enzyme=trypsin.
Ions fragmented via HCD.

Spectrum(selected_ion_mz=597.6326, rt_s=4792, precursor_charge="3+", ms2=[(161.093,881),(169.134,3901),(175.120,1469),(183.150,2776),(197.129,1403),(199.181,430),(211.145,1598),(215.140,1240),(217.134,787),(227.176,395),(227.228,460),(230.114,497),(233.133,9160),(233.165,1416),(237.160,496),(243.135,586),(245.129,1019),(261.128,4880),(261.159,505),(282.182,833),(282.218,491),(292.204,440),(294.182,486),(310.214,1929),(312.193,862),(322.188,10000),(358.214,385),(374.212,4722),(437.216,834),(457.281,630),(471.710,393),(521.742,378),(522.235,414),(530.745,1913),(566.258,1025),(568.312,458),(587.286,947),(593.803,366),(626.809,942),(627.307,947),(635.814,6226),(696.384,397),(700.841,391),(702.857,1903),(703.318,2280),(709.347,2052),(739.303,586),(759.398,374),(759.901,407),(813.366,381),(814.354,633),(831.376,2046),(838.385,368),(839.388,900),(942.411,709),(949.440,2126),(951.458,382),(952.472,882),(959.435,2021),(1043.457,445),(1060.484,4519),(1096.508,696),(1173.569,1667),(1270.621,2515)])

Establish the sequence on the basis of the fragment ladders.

Neutral precursor mass: 1789.876 Da, from m/z 597.6326 at charge 3+.

y fragments, read from the C-terminus, starting with one water and one proton (19.018):
y1 175.120: +156.102 = R
y2 322.188: +147.068 = F
y3 437.216: +115.028 = D
y4 566.258: +129.042 = E
y5 703.318: +137.060 = H
y6 831.376: +128.058 = Q
y7 959.435: +128.059 = Q
y8 1060.484: +101.049 = T
y9 1173.569: +113.085 = L/I
y10 1270.621: +97.052 = P
What is left from the last y ion to MH+: 520.26 = unidentified residues

The b series goes from the N-terminus, and its starting value is a proton (1.007):
b2 261.128: +260.121 = a gap (could be L/I + M(+15.99), or P + Y, in either order)
b3 374.212: +113.084 = L/I

b 374.212 plus y 1270.621 differs from the neutral mass plus two protons by 147.06 = F

So far the sequence reads [gap 260.121]LFPLTQQHEDFR, with masses in place of the unread parts. Read L as L or I.

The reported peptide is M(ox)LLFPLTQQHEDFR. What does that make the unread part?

The gap of 260.121 is M(ox)L, calculated 260.119.
Calculated mass 1789.882 Da; observed 1789.876 Da.

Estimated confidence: 90%
Ions assigned: y(1) at 175.120 | internal PL-CO at 183.150 | b(2)-CH4SO at 197.129 | internal LL-CO at 199.181 | internal PL at 211.145 | internal LT at 215.140 | internal FP-CO at 217.134 | internal LL at 227.176 | internal TQ at 230.114 | a(2) at 233.133 | internal LF-CO at 233.165 | internal FP at 245.129 | b(2) at 261.128 | internal LF at 261.159 | internal PLT-H2O at 294.182 | b(3)-CH4SO at 310.214 | internal PLT at 312.193 | y(2) at 322.188 | internal LFP at 358.214 | b(3) at 374.212 | y(3) at 437.216 | b(4)-CH4SO at 457.281 | y(7)-NH3^2 at 471.710 | y(8)-H2O^2 at 521.742 | y(8)-NH3^2 at 522.235 | y(8)^2 at 530.745 | y(4) at 566.258 | internal PLTQQ at 568.312 | y(9)^2 at 587.286 | y(10)-H2O^2 at 626.809 | y(10)-NH3^2 at 627.307 | y(10)^2 at 635.814 | y(11)-NH3^2 at 700.841 | y(5) at 703.318 | y(11)^2 at 709.347 | y(6)-H2O at 813.366 | y(6)-NH3 at 814.354 | y(6) at 831.376 | y(7)-NH3 at 942.411 | y(7) at 959.435 | y(8)-NH3 at 1043.457 | y(8) at 1060.484 | y(9) at 1173.569 | y(10) at 1270.621